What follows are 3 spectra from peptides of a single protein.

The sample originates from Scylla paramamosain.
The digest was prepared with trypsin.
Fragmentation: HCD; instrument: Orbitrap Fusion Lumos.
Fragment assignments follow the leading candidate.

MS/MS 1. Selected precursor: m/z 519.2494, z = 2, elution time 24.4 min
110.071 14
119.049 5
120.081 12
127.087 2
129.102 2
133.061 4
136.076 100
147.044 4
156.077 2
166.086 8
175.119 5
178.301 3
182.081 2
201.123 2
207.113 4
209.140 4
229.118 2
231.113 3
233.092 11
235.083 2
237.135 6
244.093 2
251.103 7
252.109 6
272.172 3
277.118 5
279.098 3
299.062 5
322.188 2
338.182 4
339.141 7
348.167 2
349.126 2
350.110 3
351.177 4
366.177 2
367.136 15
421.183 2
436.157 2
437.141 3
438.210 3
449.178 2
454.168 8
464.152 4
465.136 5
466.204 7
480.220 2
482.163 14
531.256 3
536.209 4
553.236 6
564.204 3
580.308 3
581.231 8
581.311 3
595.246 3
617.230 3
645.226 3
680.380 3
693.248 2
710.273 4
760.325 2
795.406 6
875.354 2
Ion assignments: 175.12: y1, 338.18: y2, 580.31: y4, 244.09: b2, 136.08: imm Y
Proposed sequence: DQDVLEYR - probable, 95%

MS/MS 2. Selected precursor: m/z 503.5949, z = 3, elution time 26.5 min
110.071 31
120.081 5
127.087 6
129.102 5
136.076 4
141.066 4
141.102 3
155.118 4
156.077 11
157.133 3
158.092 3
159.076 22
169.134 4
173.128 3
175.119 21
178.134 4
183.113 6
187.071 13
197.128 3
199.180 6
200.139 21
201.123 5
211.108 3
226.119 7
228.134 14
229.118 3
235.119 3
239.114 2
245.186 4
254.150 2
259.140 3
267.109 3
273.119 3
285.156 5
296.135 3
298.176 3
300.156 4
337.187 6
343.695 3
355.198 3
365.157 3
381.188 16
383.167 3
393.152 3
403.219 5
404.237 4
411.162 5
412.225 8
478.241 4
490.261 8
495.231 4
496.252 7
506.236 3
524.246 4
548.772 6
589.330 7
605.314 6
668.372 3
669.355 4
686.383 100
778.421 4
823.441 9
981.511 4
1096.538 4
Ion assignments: 175.12: y1, 490.26: y4, 589.33: y5, 686.38: y6, 343.70: y6(2+), 823.44: y7, 412.23: y7(2+), 981.51: y9, 1096.54: y10, 548.77: y10(2+), 605.31: y11(2+), 187.07: b2, 300.16: b3, 158.09: y1-NH3, 273.12: y2-NH3, 668.37: y6-H2O, 669.36: y6-NH3, 403.22: y7-H2O(2+), 159.08: a2, 169.13: internal-PV-CO, 173.13: internal-VT-CO, 183.11: internal-VT-H2O, 197.13: internal-PV, 201.12: internal-VT, 229.12: internal-LD, 235.12: internal-HP, 239.11: internal-TH, 296.14: internal-GTH, 298.18: internal-PVT, 411.16: internal-DGTH, 110.07: imm H
Proposed sequence: DAILDGTHPVTVDR - confident, 99%

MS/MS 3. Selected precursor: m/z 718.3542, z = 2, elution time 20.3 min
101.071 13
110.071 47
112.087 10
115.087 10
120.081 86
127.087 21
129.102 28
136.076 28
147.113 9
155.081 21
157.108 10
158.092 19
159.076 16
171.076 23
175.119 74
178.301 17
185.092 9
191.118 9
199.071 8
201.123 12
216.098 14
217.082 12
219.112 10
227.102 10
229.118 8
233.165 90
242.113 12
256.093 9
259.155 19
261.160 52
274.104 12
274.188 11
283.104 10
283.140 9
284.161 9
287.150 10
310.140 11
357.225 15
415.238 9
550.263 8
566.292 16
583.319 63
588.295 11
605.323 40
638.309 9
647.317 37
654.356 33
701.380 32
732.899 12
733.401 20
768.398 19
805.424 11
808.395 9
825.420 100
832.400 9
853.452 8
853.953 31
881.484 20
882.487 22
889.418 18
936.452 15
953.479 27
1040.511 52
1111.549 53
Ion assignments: 175.12: y1, 274.19: y2, 550.26: y4, 647.32: y5, 832.40: y7, 889.42: y8, 261.16: b2, 157.11: y1-H2O, 158.09: y1-NH3, 357.23: y3-CH4SO, 583.32: y5-CH4SO, 654.36: y6-CH4SO, 768.40: y7-CH4SO, 825.42: y8-CH4SO, 953.48: y9-CH4SO, 1040.51: y10-CH4SO, 1111.55: y11-CH4SO, 233.17: a2, 283.14: internal-NAP, 101.07: imm Q, 112.09: imm R-NH3, 120.08: imm F
Proposed sequence: LFASQGNAPEM[+15.9949]VR - confident, 99%

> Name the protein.
Talin-2 (O3P69_000954, A0AAW0UWY4).